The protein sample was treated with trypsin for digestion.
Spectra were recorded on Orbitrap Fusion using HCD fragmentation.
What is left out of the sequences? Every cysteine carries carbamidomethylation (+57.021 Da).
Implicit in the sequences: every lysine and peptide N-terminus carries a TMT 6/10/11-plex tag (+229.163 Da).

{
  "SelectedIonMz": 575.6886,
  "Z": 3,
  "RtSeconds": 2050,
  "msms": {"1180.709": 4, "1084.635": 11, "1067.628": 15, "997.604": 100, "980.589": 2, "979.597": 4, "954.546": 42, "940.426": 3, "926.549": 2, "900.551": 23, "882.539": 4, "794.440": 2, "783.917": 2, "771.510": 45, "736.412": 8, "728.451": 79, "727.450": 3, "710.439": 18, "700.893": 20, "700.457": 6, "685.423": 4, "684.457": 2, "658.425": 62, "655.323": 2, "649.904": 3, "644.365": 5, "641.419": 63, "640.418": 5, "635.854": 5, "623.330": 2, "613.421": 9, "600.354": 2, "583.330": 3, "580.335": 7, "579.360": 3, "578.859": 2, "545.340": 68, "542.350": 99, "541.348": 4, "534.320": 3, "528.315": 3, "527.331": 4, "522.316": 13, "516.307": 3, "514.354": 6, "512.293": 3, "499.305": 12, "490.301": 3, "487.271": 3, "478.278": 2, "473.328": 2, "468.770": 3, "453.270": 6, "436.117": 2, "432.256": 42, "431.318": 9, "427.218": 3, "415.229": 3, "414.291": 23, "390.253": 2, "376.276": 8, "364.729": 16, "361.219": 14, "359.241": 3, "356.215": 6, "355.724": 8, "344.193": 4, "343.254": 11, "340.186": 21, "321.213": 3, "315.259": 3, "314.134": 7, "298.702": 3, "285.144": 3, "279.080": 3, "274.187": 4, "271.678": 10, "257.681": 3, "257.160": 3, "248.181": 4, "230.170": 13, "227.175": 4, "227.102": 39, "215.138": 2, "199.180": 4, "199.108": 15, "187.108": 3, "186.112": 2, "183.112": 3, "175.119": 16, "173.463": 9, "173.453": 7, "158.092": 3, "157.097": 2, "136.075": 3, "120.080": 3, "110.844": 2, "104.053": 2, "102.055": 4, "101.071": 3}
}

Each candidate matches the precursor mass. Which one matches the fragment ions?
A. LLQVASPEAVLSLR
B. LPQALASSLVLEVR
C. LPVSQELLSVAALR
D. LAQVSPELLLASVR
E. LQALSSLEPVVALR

Candidate D, LAQVSPELLLASVR. Per candidate, the matched b and y ions number 4 for A, 5 for B, 3 for C, 19 for D and 4 for E.

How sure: high, 99%
Identified fragments:
ion	m/z
Q immonium	101.071
E immonium	102.055
y1-NH3	158.092
y1	175.119
int. VS	187.108
int. PE-CO	199.108
int. LL-CO	199.180
int. PE	227.102
int. LL	227.175
tag ion	230.170
y2-NH3	257.160
y2	274.187
int. SPE	314.134
a1	315.259
int. PEL	340.186
b1	343.254
y3-NH3	344.193
int. ELL	356.215
y3	361.219
b2	414.291
y4-NH3	415.229
int. SPEL	427.218
y4	432.256
int. PELL	453.270
y9-H2O 2+	490.301
y9 2+	499.305
a3	514.354
y5-H2O	527.331
y5-NH3	528.315
b3	542.350
y5	545.340
a4	613.421
y6-H2O	640.418
b4	641.419
y6	658.425
a5	700.457
b5-H2O	710.439
b5	728.451
y7	771.510
y8-H2O	882.539
y8	900.551
a7	926.549
b7	954.546
y9-H2O	979.597
y9	997.604
b8	1067.628
y10	1084.635
b9	1180.709